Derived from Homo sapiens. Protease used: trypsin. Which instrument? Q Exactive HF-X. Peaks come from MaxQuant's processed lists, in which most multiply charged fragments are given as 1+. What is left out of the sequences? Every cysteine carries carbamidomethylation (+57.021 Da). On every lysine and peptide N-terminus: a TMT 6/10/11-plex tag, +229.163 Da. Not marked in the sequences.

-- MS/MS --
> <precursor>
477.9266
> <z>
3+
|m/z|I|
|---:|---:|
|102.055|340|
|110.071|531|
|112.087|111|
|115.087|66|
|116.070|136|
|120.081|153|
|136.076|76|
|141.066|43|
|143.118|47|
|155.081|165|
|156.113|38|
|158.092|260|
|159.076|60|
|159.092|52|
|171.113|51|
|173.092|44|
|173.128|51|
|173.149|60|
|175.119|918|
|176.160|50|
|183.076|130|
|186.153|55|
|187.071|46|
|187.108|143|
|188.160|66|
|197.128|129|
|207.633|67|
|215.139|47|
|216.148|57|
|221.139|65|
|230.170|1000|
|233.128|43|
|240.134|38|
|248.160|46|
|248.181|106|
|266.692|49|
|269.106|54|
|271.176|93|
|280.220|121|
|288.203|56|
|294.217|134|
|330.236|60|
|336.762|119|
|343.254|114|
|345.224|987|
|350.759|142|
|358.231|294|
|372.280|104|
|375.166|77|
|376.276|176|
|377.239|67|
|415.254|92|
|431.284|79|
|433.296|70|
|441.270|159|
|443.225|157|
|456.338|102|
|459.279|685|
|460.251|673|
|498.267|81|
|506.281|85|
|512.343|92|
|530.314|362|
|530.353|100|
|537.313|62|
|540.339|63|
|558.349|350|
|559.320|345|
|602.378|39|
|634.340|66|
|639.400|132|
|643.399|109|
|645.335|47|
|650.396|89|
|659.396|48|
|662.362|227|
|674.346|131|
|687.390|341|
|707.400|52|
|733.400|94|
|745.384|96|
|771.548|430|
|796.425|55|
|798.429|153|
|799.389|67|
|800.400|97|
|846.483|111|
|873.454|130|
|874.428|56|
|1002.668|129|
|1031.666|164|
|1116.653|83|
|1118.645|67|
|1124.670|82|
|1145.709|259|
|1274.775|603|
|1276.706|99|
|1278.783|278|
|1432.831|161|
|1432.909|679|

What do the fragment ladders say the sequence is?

With m/z 477.9266 and charge 3+, the precursor has a neutral mass of 1430.758 Da.

y series, read from the C-terminus, starting from water plus a proton (19.018):
y1 175.119: +156.101 = R
y2 288.203: +113.084 = L/I
y3 345.224: +57.021 = G
y4 460.251: +115.027 = maybe D
y5 559.320: +99.069 = V
y6 674.346: +115.026 = D
y7 745.384: +71.038 = A
y8 874.428: +129.044 = E
The gap from the last y ion to the whole peptide (MH+) is 557.34, which corresponds to a stretch that the mass alone does not identify

Take a proton (1.007) as the start and read the b series from the N-terminus:
b1 358.231: +357.224 = Q with the terminal +229.16
b2 459.279: +101.048 = T
b3 558.349: +99.070 = V
b4 687.390: +129.041 = E
b? 873.454: +186.064 = maybe W, or A + D, or E + G; order not shown

Together the steps give QTVEADV[115.027 Da]GLR, with each open stretch written as its mass. Any L could be I.

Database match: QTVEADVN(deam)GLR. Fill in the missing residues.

N(deam) accounts for the 115.027 gap (calc. 115.027).
The whole peptide comes to 1430.757 Da, against 1430.758 measured.

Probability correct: 99%
Fragment matches:
imm E: 102.055
imm R-NH3: 112.087
y1-NH3: 158.092
y1: 175.119
intact tag: 230.170
y2-NH3: 271.176
y2: 288.203
a1: 330.236
y3: 345.224
b1: 358.231
a2: 431.284
b2-H2O: 441.270
y4-NH3: 443.225
b2: 459.279
y4: 460.251
a3: 530.353
b3-H2O: 540.339
b3: 558.349
y5: 559.320
a4: 659.396
y6: 674.346
b4: 687.390
y7: 745.384
b6: 873.454
y8: 874.428